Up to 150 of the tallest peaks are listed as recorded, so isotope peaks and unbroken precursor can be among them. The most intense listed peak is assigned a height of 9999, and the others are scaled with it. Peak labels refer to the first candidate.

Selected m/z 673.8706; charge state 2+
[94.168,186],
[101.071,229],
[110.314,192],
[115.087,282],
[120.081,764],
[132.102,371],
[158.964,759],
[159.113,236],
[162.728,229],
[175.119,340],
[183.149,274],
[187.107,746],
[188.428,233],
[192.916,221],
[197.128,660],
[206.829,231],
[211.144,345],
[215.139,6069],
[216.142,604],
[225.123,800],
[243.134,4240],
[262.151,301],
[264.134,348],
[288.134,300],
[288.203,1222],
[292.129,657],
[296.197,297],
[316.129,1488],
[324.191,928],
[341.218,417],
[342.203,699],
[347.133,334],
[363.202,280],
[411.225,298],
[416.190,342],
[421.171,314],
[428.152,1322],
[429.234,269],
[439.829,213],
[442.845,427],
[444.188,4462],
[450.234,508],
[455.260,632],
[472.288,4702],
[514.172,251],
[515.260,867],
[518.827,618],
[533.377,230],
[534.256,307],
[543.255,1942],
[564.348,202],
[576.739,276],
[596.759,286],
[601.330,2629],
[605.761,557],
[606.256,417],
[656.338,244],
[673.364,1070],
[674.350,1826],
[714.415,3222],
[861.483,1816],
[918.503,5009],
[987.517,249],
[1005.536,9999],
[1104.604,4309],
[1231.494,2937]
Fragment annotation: 175.119: y1; 262.151: y2; 472.288: y4; 601.330: y5; 714.415: y6; 861.483: y7; 918.503: y8; 1005.536: y9; 1104.604: y10; 243.134: b2; 342.203: b3; 429.234: b4; 455.260: y4-17; 987.517: y9-18; 225.123: b2-18; 324.191: b3-18; 411.225: b4-18; 215.139: a2; 159.113: int(VS-28); 183.149: int(PL-28); 187.107: int(VS); 211.144: int(PL); 292.129: int(SGF); 120.081: immonium F; 216.142: a2 13C
Interpretation: EIVSGFLEPLSR
Posterior probability: 99%
Modified residues: none; Formula: C61H99N15O19; Calculated monoisotopic mass: 1345.7242 Da; Precursor mass error: +1.8 ppm; Matched intensity: 64%; Bonds covered: 9 of 11; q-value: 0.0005; Protein match: Putative FeS cluster assembly protein sufD (sufD, A0A060HQN8); Residues: 406-417; Organism: Nitrososphaera viennensis

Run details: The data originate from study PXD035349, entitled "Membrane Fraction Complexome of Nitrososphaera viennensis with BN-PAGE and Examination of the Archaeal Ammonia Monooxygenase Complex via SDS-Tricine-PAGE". The origin of the sample is Nitrososphaera viennensis EN76. Membrane fractions were isolated by ultracentrifugation, solubilised with DDM and separated by 3-12% BN-PAGE or 15% SDS-Tricine-PAGE. Gel bands were reduced, alkylated and digested with trypsin, chymotrypsin or GluC, then desalted on C18 StageTips. Analysis by nanoLC-MS/MS on a Q Exactive HF-X with HCD. Sample conditions: strain: EN76; material: membrane fraction; medium: freshwater medium with ammonium chloride and pyruvate; setting: continuous bioreactor culture; extract: n-dodecyl-beta-D-maltoside solubilised membrane proteins, gel bands. Proteolytic enzyme: trypsin. Note that fragments of known charge are reported as if singly charged.